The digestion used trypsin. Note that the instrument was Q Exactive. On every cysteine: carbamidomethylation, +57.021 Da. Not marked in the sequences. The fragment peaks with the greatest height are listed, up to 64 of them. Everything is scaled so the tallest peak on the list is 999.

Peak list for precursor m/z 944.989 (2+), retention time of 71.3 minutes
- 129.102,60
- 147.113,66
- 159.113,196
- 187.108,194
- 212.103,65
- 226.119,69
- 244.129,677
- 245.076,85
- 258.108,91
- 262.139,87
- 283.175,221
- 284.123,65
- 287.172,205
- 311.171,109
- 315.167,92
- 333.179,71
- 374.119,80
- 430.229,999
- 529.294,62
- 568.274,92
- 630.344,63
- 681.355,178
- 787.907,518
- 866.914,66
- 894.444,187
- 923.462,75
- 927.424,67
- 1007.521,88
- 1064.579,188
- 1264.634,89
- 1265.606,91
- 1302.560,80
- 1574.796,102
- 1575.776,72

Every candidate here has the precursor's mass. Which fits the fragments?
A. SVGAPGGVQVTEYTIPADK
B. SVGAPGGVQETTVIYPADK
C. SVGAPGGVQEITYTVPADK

SVGAPGGVQEITYTVPADK, choice C.

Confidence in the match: 99%
Fragment ions:
147.113 → y1 +K
262.139 → y2 +D
333.179 → y3 +A
430.229 → y4 +P
529.294 → y5 +V
630.344 → y6 +T
894.444 → y8 +TY
1007.521 → y9 +I
1264.634 → y11 +QE
1574.796 → y15
787.907 → y15^2+
187.108 → b2 +SV
244.129 → b3 +G
315.167 → b4 +A
129.102 → y1-H2O
226.119 → b3-H2O
159.113 → a2
287.172 → a4
212.103 → internal PGG
258.108 → internal QE
284.123 → internal PAD
311.171 → internal PGGV
568.274 → internal PGGVQE